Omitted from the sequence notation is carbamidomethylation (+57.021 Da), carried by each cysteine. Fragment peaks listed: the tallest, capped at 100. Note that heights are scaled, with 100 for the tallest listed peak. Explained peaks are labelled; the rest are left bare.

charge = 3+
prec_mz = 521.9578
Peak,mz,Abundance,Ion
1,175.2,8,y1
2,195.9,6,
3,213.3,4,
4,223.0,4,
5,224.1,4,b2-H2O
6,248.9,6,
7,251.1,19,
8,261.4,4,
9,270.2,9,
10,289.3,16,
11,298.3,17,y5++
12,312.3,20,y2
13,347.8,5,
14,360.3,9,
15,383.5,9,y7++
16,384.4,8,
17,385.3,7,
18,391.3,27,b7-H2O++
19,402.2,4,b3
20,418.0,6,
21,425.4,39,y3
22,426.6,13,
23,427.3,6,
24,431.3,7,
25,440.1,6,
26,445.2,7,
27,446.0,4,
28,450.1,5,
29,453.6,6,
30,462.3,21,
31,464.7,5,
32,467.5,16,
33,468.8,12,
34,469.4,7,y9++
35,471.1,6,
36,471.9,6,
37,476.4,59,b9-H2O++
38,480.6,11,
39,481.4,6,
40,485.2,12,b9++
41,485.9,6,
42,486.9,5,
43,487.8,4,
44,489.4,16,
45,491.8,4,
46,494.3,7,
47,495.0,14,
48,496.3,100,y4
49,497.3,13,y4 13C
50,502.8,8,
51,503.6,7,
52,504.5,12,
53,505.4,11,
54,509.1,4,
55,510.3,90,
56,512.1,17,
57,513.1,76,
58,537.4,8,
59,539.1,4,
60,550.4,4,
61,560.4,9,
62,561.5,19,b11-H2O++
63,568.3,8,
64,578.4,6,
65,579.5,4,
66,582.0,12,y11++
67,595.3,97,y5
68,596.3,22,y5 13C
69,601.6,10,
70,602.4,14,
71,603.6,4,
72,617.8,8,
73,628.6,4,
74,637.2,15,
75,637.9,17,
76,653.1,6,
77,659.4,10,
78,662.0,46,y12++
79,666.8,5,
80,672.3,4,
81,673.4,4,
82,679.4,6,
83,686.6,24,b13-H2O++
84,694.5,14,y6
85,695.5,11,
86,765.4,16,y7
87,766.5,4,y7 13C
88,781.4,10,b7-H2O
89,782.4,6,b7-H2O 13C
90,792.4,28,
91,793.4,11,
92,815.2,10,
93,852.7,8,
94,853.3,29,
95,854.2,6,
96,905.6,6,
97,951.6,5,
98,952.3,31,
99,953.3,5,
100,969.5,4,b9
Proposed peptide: QLCKPGDAVVALHR (99%)
Error: +10.5 ppm; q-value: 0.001; Organism: Oryza sativa; Neutral mass: 1562.852 Da; Order not fixed by the main ion series: Q1-L2, K4-P5, G6-D7

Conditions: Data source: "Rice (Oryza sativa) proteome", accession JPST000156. In terms of species, the sample is from Oryza sativa. Conditions of this sample: material: undifferentiated cultured cells; extract: tryptic digest; fraction: IEF fraction 5. Protein digestion was performed with trypsin. The peptides were measured on LTQ Orbitrap. MS2 resolution: low (0.5 m/z tolerance).